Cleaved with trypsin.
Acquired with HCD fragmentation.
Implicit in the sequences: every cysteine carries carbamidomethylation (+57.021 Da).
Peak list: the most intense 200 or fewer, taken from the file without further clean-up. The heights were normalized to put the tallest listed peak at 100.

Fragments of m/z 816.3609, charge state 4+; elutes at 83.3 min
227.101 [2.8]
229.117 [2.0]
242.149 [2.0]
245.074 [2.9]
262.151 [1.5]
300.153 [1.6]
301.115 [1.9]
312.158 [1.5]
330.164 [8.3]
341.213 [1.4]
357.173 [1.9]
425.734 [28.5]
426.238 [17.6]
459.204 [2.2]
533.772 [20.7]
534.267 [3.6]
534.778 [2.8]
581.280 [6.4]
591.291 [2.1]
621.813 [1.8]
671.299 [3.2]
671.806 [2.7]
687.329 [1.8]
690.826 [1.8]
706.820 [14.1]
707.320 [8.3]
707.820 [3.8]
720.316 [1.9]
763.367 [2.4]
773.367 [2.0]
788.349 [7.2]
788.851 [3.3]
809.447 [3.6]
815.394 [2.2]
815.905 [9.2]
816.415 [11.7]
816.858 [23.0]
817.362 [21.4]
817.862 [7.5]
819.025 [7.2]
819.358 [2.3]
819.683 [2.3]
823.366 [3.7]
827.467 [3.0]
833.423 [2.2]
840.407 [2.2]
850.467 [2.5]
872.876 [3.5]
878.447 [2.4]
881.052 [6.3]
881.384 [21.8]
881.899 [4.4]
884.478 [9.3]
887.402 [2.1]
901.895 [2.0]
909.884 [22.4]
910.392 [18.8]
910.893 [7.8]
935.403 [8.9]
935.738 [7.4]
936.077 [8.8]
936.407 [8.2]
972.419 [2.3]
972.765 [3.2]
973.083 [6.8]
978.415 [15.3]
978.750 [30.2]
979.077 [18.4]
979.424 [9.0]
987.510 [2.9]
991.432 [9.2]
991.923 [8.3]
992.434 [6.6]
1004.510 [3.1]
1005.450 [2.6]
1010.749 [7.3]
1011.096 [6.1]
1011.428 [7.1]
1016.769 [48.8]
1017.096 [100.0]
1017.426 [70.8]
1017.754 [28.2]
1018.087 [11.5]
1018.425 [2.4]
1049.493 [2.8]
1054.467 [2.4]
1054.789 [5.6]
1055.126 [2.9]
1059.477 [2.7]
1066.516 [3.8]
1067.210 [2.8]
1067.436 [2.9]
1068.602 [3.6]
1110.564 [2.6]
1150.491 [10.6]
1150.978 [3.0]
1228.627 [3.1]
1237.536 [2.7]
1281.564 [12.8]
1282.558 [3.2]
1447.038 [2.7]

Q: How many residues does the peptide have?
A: Length: 26 residues.

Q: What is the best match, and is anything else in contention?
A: TLDEYWRSTEYGEGYACDTDLRGWYR
Conf.: 99%
Next best: nothing close

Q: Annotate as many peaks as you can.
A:
581.280: y(4)
850.467: y(6)
425.734: y(6)^2
533.772: y(8)^2
591.291: y(9)^2
671.299: y(10)^2
706.820: y(11)^2
788.349: y(12)^2
881.384: y(14)^2
909.884: y(15)^2
991.432: y(16)^2
819.025: y(20)^3
881.052: y(21)^3
935.403: y(22)^3
978.415: y(23)^3
1016.769: y(24)^3
1054.467: y(25)^3
330.164: b(3)
459.204: b(4)
1281.564: b(10)
833.423: y(6)-NH3
1049.493: y(8)-NH3
872.876: y(14)-NH3^2
312.158: b(3)-H2O
229.117: int LD
245.074: int DE
426.238: y(6)^2 iso1
671.806: y(10)^2 iso1
707.320: y(11)^2 iso1
707.820: y(11)^2 iso2
788.851: y(12)^2 iso1
819.358: y(20)^3 iso1
910.392: y(15)^2 iso1
910.893: y(15)^2 iso2
935.738: y(22)^3 iso1
936.077: y(22)^3 iso2
936.407: y(22)^3 iso3
978.750: y(23)^3 iso1
979.077: y(23)^3 iso2
1017.096: y(24)^3 iso1
1017.426: y(24)^3 iso2
1017.754: y(24)^3 iso3
1282.558: b(10) iso1

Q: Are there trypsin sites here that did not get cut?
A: 2, C-terminal to R7 and R22.

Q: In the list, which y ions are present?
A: y4, y6, y8, y9, y10, y11, y12, y14, y15, y16, y20, y21, y22, y23, y24 and y25.

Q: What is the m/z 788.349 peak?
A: Identity of m/z 788.349: y(12)^2 - the last 12 residues (YACDTDLRGWYR), charge 2+.